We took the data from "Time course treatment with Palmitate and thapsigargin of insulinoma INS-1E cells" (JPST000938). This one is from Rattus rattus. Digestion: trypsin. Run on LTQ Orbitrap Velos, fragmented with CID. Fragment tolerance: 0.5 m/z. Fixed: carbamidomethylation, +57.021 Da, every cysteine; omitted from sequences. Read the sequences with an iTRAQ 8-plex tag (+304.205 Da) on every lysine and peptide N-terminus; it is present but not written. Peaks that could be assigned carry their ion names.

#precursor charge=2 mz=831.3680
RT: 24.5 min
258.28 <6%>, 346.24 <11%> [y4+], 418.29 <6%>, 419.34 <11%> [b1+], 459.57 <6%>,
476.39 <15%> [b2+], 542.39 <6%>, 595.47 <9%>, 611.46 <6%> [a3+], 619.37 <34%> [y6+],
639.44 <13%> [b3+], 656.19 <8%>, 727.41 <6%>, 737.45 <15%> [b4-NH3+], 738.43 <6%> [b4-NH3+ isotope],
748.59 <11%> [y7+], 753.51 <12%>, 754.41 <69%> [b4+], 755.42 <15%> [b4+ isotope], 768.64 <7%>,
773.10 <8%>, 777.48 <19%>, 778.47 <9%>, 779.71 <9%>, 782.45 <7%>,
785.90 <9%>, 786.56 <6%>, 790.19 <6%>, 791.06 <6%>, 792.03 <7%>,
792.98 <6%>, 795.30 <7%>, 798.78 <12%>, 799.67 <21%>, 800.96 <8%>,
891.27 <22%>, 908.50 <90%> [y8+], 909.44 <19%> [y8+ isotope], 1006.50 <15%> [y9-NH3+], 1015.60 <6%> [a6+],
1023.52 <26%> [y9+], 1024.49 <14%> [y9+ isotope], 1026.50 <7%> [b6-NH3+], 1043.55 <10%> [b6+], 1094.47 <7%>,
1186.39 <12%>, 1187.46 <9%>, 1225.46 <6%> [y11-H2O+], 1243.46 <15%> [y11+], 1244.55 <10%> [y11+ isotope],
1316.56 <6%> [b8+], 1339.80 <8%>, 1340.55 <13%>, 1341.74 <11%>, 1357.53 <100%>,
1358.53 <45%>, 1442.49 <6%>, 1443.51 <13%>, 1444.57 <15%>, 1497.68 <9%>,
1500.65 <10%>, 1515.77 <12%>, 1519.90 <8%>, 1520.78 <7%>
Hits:
#1 NGYDCECLGGGR	0.99
Mods: only the fixed ones | Monoisotopic mass: 1660.7240 Da